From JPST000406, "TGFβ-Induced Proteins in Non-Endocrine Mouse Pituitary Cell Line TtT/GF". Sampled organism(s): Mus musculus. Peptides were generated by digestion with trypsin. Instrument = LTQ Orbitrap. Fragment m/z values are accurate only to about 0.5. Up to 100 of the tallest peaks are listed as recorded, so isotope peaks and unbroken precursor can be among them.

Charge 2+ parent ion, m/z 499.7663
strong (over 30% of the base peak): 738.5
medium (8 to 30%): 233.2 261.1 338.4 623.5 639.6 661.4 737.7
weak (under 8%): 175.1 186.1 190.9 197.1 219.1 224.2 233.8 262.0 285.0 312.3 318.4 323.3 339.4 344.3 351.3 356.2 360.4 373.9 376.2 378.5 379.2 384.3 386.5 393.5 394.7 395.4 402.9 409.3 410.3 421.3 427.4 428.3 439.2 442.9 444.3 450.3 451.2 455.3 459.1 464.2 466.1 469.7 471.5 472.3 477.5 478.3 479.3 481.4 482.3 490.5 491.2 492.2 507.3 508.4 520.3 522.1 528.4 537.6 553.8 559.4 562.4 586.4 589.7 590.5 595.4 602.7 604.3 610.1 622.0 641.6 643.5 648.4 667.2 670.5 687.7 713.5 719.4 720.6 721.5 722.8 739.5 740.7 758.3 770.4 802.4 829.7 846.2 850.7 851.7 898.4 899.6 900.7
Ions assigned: 233.2 (a2), 261.1 (b2), 338.4 (y3), 376.2 (b3), 395.4 (y4), 508.4 (y5), 604.3 (b5), 623.5 (y6), 661.4 (b6), 738.5 (y7), 739.5 (y7 isotope), 851.7 (y8)
Rank 1: FLDDLGNAK[Label:13C(6)]
Chance of being right: 0.99
PTMs: a heavy SILAC label on K9
Calculated mass: 997.5176 Da
Explained intensity: 59%
Organism: Mus musculus
Neutral mass: 997.518 Da
Stretches of unproven order: N7-K9